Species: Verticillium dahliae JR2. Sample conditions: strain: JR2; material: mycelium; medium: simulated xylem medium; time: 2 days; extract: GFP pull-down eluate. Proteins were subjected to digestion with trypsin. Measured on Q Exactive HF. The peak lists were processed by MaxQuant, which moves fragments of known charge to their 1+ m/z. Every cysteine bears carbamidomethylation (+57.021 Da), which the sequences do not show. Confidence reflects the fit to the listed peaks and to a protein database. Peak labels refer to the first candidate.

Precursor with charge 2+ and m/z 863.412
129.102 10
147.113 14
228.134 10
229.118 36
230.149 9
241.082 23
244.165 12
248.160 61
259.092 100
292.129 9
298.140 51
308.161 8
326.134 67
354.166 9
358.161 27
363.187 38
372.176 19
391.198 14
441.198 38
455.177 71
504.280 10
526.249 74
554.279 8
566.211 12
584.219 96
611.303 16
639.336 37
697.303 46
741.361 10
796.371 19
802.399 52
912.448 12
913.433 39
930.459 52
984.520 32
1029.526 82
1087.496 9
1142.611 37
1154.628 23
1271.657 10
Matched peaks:
- 129.10: y1-H2O
- 147.11: y1
- 228.13: int VQ
- 229.12: int VE
- 230.15: y2-H2O
- 241.08: int EE-H2O
- 248.16: y2
- 259.09: int EE
- 292.13: int QY
- 298.14: a3
- 326.13: b3
- 354.17: int EEL-H2O
- 358.16: int VEE
- 363.19: y3
- 372.18: int EEL
- 391.20: int VQY
- 455.18: b4
- 504.28: int LVQY
- 526.25: y4
- 566.21: b5-H2O
- 584.22: b5
- 639.34: y5
- 697.30: b6
- 796.37: b7
- 802.40: y6
- 912.45: y7-H2O
- 913.43: y7-NH3
- 930.46: y7
- 1029.53: y8
- 1087.50: b9
- 1142.61: y9
- 1271.66: y10
Best candidate: (-17.03)-QDVEELVQYIYDTK
Certainty: very strong, 99%
Mods: cyclisation to pyroglutamate on the N-terminus
Formula: C78H116N16O28
Theoretical neutral mass: 1724.8145 Da
Matched intensity: 89%
Backbone bonds with an ion: 11 of 13
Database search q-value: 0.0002
Neutral mass: 1724.809 Da
Order taken from the database: Q1-V3